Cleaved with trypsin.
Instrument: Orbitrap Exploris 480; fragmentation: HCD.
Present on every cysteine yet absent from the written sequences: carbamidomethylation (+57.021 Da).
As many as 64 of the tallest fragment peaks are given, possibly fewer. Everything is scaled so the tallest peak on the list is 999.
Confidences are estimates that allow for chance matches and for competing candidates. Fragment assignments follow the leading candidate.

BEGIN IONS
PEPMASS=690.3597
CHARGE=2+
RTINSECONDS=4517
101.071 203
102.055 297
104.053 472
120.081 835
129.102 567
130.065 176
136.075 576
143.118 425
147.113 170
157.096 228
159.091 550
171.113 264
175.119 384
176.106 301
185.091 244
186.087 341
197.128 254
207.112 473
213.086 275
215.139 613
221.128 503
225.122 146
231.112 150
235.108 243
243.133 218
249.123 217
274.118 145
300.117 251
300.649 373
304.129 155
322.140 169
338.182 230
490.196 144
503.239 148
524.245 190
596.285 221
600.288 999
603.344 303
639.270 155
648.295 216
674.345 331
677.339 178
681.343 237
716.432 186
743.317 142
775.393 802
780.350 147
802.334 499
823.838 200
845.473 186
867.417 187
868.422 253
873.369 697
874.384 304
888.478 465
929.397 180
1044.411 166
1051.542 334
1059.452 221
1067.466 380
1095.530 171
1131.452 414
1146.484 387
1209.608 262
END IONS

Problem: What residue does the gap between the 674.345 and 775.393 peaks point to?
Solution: Peak-to-peak difference 101.048; matches threonine (T), residue mass 101.048.

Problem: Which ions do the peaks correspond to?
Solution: y1 (175.12); y6 (674.35); y7 (775.39); y8 (888.48); y9 (1051.54); y11 (1209.61); b2 (171.11); a2 (143.12); internal GTY-H2O (304.13); internal GTY (322.14); imm. E (102.06); imm. Y (136.08)

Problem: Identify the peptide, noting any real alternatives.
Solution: AVGTYITGAELER
Certainty: 99%

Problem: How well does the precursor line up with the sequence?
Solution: The calculated value is m/z 690.3619, and the resulting error is -3.2 ppm.

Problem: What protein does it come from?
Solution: Tryptophan 2-monooxygenase (pRL110538, Q1M5J8, Rhizobium johnstonii), residues 151 to 163; the same sequence is also encoded elsewhere (other genes: 8).

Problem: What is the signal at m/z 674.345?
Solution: m/z 674.345 corresponds to y6, i.e. the last 6 residues (GAELER), charge 1+.